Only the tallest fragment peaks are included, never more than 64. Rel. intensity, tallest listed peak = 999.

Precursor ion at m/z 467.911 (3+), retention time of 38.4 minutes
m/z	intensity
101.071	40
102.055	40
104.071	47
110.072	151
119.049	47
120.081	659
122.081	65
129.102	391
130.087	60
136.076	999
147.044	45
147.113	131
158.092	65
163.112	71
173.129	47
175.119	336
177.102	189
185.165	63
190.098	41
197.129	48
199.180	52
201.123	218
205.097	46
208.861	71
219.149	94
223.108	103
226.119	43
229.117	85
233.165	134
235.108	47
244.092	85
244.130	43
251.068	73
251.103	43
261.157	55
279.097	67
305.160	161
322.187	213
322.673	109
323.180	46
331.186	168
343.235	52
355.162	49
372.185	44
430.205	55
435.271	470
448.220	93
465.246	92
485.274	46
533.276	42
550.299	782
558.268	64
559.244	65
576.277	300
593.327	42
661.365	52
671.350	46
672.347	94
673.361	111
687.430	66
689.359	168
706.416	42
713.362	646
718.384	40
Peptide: GFKDQIYDIFR [very strong]
Chemical formula: C66H96N16O18
Bonds covered: 8 of 10
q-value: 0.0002
Protein: RNA helicase (pdam_00023652, A0A3M6TQ04)
Position in protein: 203-213
Neutral mass: 1400.711 Da
Residues whose order the peaks leave open: G1-F2, K3-D4
What each peak is: 101.071 [immonium Q], 120.081 [immonium F], 136.076 [immonium Y], 158.092 [y1-NH3], 175.119 [y1], 177.102 [a2], 201.123 [int DI-CO], 205.097 [b2], 229.117 [int DI], 233.165 [int IF-CO], 244.092 [int DQ], 244.130 [int KD], 251.103 [int YD-CO], 261.157 [int IF], 279.097 [int YD], 305.160 [y2-NH3], 322.187 [y2], 372.185 [int KDQ], 430.205 [b4-H2O], 435.271 [y3], 448.220 [b4], 485.274 [int KDQI], 533.276 [y4-NH3], 550.299 [y4], 558.268 [b5-H2O], 576.277 [b5], 661.365 [a6], 671.350 [b6-H2O], 689.359 [b6], 713.362 [y5]

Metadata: The sample was sourced from Pocillopora acuta. Conditions of this sample: material: whole larvae (pool of 10); time: stage 4 settler. Digestion enzyme: trypsin. Instrument: Q Exactive HF, HCD.